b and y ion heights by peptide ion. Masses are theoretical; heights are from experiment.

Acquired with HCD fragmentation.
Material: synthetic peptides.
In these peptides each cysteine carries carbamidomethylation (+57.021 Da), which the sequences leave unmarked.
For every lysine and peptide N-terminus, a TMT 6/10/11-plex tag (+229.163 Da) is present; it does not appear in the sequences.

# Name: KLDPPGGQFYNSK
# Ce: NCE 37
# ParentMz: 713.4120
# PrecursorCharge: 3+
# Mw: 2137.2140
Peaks
294.218   3 <b1++>
350.760   2 <b2++>
376.276   4 <y1>
408.273   100 <b3++>
456.800   3 <b4++>
463.308   7 <y2>
562.347   1 <b7++>
577.351   10 <y3>
587.428   3 <b1>
613.822   2 <y9++>
626.377   5 <b8++>
662.348   5 <y10++>
699.911   2 <b9++>
700.512   1 <b2>
740.414   8 <y4>
815.539   19 <b3>
887.482   5 <y5>
1072.562   1 <y7>
1129.584   3 <y8>
1226.637   4 <y9>
1323.689   12 <y10>

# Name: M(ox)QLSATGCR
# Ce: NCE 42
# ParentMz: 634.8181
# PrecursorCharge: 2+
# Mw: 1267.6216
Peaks
175.119   100 <y1>
335.150   8 <y2>
377.206   12 <b1>
392.171   30 <y3>
493.219   11 <y4>
505.264   19 <b2>
564.256   38 <y5>
651.288   39 <y6>
764.372   39 <y7>
776.417   9 <b5>
892.431   53 <y8>

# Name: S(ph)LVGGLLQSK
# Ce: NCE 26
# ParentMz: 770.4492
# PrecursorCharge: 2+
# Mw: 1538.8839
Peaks
376.276   62 <y1>
397.169   77 <b1>
463.308   74 <y2>
510.253   10 <b2>
591.366   54 <y3>
609.321   72 <b3>
666.343   17 <b4>
704.450   53 <y4>
723.364   12 <b5>
817.534   10 <y5>
836.448   21 <b6>
874.556   31 <y6>
931.577   100 <y7>
949.532   9 <b7>
1030.646   38 <y8>
1077.591   10 <b8>
1143.730   33 <y9>

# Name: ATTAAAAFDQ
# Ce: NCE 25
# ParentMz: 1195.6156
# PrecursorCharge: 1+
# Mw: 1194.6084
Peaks
147.076   1 <y1>
262.103   3 <y2>
301.207   13 <b1>
402.255   14 <b2>
409.172   3 <y3>
480.209   2 <y4>
503.303   21 <b3>
551.246   2 <y5>
574.340   49 <b4>
622.283   2 <y6>
645.377   74 <b5>
693.320   1 <y7>
716.414   92 <b6>
787.451   100 <b7>
794.368   2 <y8>
895.416   2 <y9>
934.520   50 <b8>
1049.547   82 <b9>

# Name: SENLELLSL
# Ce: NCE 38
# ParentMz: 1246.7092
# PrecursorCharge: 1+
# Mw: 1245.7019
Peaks
219.134   1 <y2>
317.202   16 <b1>
446.245   31 <b2>
560.288   66 <b3>
673.372   39 <b4>
802.414   100 <b5>
915.498   29 <b6>
1028.583   6 <b7>
1115.615   2 <b8>

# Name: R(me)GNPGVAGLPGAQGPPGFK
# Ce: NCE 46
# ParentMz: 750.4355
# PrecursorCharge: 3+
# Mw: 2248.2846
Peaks
286.179   7 <b3++>
334.706   5 <b4++>
339.213   27 <y4++>
363.216   65 <b5++>
376.276   62 <y1>
387.739   18 <y5++>
400.287   9 <b1>
412.751   53 <b6++>
448.269   45 <b7++>
457.308   5 <b2>
476.780   55 <b8++>
523.344   31 <y2>
533.322   7 <b9++>
571.351   14 <b3>
580.366   59 <y3>
677.418   100 <y4>
725.426   20 <b5>
774.471   29 <y5>
824.494   8 <b6>
831.493   20 <y6>
895.531   6 <b7>
937.515   3 <b18++>
952.553   30 <b8>
1065.637   6 <b9>
1219.711   2 <b11>

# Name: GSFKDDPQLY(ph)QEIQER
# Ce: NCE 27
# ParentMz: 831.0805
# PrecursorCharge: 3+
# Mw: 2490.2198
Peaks
175.119   2 <y1>
432.220   1 <y3>
497.292   9 <b5++>
545.304   1 <y4>
554.806   100 <b6++>
667.361   2 <b8++>
692.319   2 <y10++>
723.903   1 <b9++>
973.969   2 <b12++>
1030.511   1 <b13++>
1108.604   1 <b6>
1158.519   1 <y8>
1159.061   1 <b15++>
1383.630   22 <y10>
1498.657   2 <y11>

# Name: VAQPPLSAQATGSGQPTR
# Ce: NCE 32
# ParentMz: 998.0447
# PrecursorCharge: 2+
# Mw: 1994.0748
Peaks
175.119   4 <y1>
329.239   32 <b1>
373.219   6 <y3>
400.276   40 <b2>
528.334   100 <b3>
558.299   2 <y5>
625.387   4 <b4>
645.331   1 <y6>
685.855   3 <y14++>
702.353   4 <y7>
734.381   38 <y15++>
803.401   4 <y8>
835.524   4 <b6>
874.438   4 <y9>
922.556   2 <b7>
993.593   2 <b8>
1002.496   4 <y10>
1073.533   5 <y11>
1121.652   2 <b9>
1160.565   7 <y12>
1192.689   2 <b10>
1273.650   2 <y13>
1293.736   1 <b11>
1370.702   13 <y14>
1467.755   61 <y15>
1595.814   6 <y16>
1622.870   2 <b15>
1666.851   13 <y17>

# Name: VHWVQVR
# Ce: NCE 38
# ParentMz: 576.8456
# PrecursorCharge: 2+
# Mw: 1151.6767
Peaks
175.119   79 <y1>
274.187   9 <y2>
329.239   74 <b1>
376.226   17 <b4++>
402.246   13 <y3>
412.730   25 <y6++>
440.256   42 <b5++>
466.298   82 <b2>
489.790   6 <b6++>
501.314   26 <y4>
652.377   38 <b3>
687.394   50 <y5>
751.445   35 <b4>
824.453   100 <y6>
879.504   26 <b5>

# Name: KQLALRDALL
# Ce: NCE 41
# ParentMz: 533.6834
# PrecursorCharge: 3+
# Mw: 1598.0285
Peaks
132.102   19 <y1>
245.186   10 <y2>
294.218   24 <b1++>
358.247   47 <b2++>
414.789   54 <b3++>
450.308   100 <b4++>
506.850   42 <b5++>
584.900   5 <b6++>
587.428   5 <b1>
642.414   19 <b7++>
677.932   3 <b8++>
700.435   8 <y6>
715.487   3 <b2>
771.472   20 <y7>
828.571   3 <b3>
884.556   12 <y8>
1012.615   14 <y9>
1283.820   7 <b7>

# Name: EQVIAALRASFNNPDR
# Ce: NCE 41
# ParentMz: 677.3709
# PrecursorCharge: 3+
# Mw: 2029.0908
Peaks
175.119   100 <y1>
290.146   2 <y2>
359.213   22 <b1>
387.199   14 <y3>
487.271   31 <b2>
501.242   4 <y4>
538.765   1 <y9++>
555.845   5 <b8++>
586.340   36 <b3>
615.284   4 <y5>
634.880   2 <b10++>
666.344   2 <y12++>
699.424   16 <b4>
708.414   3 <b11++>
722.886   2 <y13++>
762.353   4 <y6>
765.435   9 <b12++>
770.461   14 <b5>
772.421   2 <y14++>
822.457   8 <b13++>
836.450   4 <y15++>
841.498   11 <b6>
849.385   6 <y7>
920.422   10 <y8>
928.497   7 <b15++>
954.582   2 <b7>